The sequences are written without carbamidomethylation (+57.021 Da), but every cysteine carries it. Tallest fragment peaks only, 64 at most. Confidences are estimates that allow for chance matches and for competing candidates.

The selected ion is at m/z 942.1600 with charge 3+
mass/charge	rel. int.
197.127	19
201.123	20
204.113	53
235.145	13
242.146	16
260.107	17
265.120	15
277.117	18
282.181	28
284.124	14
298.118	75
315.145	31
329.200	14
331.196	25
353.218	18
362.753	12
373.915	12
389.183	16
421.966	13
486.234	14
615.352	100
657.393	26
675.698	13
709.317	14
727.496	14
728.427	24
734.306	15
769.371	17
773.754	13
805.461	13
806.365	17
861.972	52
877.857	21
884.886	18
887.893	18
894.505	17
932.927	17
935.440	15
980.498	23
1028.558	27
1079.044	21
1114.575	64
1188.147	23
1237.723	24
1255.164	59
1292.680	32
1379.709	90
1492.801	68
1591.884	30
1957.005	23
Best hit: WQPAIATVDSYVISYTGEKVPEITR at M+1, probability 0.90
Modified residues: none
Calculated monoisotopic mass: 2822.4491 Da
Intensity explained: 53%
Cleavages seen: 10 of 24
Protein: Tenascin (TNC, P24821)
Location: 1819-1843
Measured neutral mass: 2823.458 Da (M+1 peak)
Order not fixed by the main ion series: W1-Q2, P3-I5, T7-V8, D9-Y11, Y15-T16, G17-V20, P21-R25
Fragment ions: y5 (615.352); y9 (1028.558); y11 (1292.680); y12 (1379.709); y13 (1492.801); y14 (1591.884); y17 (1957.005); y19++ (1079.044); y20++ (1114.575); y23++ (1255.164); b2 (315.145); b2-NH3 (298.118); internal VP (197.127); internal TV (201.123); internal YT (265.120); internal PAI (282.181); internal PAIA (353.218)

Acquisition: The specimen is from Homo sapiens. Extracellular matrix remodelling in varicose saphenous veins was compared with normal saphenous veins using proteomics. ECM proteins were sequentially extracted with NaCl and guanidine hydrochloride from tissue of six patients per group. Sample conditions: material: saphenous vein tissue; clinical group: varicose vein; extract: 0.5 M NaCl extract. The proteins were cleaved with trypsin. Dissociation method: HCD.